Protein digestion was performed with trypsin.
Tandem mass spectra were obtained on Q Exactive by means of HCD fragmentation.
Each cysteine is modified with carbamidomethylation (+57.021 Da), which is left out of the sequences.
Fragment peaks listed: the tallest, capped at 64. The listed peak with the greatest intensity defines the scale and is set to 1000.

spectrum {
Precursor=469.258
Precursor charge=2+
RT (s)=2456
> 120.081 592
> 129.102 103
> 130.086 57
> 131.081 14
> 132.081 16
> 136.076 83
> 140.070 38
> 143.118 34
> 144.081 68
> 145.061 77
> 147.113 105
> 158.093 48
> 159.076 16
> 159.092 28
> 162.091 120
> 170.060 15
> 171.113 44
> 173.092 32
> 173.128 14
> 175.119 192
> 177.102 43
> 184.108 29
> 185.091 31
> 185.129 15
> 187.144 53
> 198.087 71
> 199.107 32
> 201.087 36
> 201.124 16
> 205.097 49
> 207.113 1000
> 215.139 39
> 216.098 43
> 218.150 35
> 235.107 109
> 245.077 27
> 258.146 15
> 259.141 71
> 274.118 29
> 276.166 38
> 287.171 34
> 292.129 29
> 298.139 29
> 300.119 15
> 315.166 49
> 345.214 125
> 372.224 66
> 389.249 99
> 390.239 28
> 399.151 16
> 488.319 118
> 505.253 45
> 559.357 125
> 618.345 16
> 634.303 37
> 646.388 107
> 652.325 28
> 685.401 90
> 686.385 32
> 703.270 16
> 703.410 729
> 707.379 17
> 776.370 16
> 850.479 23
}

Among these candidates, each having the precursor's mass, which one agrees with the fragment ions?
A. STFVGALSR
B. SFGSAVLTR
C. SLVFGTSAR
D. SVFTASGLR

The answer is B, SFGSAVLTR. A count of matched b and y ions gives 2 for A, 10 for B, 3 for C and 2 for D.

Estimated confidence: 0.99
Marked peaks: immonium F at 120.081; int(SA-CO) at 131.081; int(AV-CO) at 143.118; int(GS) at 145.061; y1-NH3 at 158.093; int(SA) at 159.076; int(AV) at 171.113; y1 at 175.119; int(FG-CO) at 177.102; int(LT-CO) at 187.144; int(GSA-H2O) at 198.087; int(FG) at 205.097; a2 at 207.113; int(LT) at 215.139; int(GSA) at 216.098; b2 at 235.107; int(SAV) at 258.146; y2-NH3 at 259.141; b3-H2O at 274.118; y2 at 276.166; b3 at 292.129; int(GSAV) at 315.166; y3-NH3 at 372.224; y3 at 389.249; y4 at 488.319; y5 at 559.357; y6 at 646.388; y7-H2O at 685.401; y7-NH3 at 686.385; y7 at 703.410; y8 at 850.479